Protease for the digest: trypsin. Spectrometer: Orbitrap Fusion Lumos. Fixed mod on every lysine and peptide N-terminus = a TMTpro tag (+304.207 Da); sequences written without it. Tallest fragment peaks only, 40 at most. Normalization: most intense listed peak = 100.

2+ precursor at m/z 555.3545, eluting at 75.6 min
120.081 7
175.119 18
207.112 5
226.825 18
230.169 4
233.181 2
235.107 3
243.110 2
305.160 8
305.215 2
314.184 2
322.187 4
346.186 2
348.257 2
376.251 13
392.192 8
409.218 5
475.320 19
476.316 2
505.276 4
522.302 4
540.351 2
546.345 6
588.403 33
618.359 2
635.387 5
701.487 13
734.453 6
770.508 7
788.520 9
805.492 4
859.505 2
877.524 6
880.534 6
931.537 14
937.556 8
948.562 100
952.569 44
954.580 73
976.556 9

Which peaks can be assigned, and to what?
immonium F 120.081
y1 175.119
y2-NH3 305.160
tag ion 305.215
y2 322.187
a1 348.257
b1 376.251
y3-NH3 392.192
y3 409.218
b2 475.320
y4-NH3 505.276
y4 522.302
prec-H2O²⁺ 546.345
b3 588.403
y5-NH3 618.359
y5 635.387
b4 701.487
y6 734.453
b5-H2O 770.508
b5 788.520

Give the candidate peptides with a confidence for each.
1. AVLLSFR, probability 0.99

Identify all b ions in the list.
b1, b2, b3, b4 and b5.

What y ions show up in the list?
y1, y2, y3, y4, y5 and y6.